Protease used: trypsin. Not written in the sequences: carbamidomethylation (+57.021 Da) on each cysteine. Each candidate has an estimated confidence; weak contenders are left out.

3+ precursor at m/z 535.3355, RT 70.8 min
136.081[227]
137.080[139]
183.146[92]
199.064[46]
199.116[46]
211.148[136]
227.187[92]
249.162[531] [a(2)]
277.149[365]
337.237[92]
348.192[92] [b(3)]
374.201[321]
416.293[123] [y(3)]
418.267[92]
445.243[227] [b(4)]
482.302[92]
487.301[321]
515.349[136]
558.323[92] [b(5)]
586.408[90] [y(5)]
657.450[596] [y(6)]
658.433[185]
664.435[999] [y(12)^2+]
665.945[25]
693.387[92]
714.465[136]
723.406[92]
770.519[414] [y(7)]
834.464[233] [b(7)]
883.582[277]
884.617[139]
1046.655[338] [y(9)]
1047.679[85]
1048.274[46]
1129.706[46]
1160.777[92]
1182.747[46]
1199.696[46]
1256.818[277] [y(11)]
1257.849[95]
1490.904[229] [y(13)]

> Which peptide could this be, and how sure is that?
#1 IYAPLYLIAAVLRK (99%)